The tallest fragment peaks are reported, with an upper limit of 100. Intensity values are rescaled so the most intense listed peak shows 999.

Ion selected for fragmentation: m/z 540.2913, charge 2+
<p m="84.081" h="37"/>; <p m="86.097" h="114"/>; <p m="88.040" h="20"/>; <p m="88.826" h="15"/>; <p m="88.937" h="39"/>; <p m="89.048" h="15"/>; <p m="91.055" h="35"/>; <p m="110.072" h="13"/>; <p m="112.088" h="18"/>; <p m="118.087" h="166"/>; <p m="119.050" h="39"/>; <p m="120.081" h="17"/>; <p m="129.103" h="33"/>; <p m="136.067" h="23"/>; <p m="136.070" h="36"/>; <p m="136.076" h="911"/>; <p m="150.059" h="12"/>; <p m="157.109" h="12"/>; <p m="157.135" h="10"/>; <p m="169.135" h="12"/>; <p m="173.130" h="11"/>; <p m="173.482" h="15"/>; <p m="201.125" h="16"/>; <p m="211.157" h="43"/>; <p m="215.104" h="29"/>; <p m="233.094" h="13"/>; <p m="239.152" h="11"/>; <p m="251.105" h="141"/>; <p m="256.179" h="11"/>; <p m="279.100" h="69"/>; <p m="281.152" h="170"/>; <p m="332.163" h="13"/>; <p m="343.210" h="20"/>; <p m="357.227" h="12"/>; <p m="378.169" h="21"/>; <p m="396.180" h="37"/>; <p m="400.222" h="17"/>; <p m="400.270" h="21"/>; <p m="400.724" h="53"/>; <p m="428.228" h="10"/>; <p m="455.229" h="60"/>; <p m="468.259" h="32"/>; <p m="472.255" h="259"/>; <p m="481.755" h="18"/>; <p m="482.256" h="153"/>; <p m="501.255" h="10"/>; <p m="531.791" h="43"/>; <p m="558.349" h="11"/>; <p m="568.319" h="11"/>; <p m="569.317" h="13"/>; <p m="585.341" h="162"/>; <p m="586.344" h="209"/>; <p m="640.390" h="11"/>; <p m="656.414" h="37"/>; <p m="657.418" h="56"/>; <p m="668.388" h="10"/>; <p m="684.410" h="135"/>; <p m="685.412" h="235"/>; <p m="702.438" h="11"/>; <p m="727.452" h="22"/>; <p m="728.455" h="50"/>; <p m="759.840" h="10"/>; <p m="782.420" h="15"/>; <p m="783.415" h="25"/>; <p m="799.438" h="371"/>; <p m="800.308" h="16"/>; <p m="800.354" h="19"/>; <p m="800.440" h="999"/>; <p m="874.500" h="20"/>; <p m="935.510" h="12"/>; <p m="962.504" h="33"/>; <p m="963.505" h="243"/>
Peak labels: imm(L/I) = 86.097, imm(D) = 88.040, imm(R-NH3) = 112.088, y1 = 118.087, imm(Y) = 136.076, internal VT-CO = 173.130, internal VT = 201.125, internal VD = 215.104, b2-NH3 = 239.152, internal DY-CO = 251.105, b2 = 256.179, internal DY = 279.100, y2 = 281.152, b3 = 357.227, y3-H2O = 378.169, y3 = 396.180, b7++ = 400.222, b4-NH3 = 455.229, b4 = 472.255, b8++ = 481.755, b5-NH3 = 568.319, b5 = 585.341, a6 = 656.414, b6 = 684.410, b7 = 799.438, b8 = 962.504
Proposed sequence: RVTDLVDYV
Posterior probability: 99%
Molecular formula: C48H78N12O16
Theoretical neutral mass: 1078.5659 Da
Precursor error: +2.0 ppm
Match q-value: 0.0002
Organism: Homo sapiens
Order taken from the database: R1-V2

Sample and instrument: The biological material was derived from Homo sapiens. Recorded for this sample: run type: fraction series; strain: SK-N-MC expressing HLA-A*02:01; material: cells; health: Ewing sarcoma; treatment: interferon gamma; dose: 100 IU/mL; time: 24 h; extract: HLA class I peptides (bb7.2 immunoprecipitation); fraction: 3. No protease step here; the peptides were measured undigested. Tandem mass spectra were obtained on Orbitrap Fusion by means of HCD fragmentation.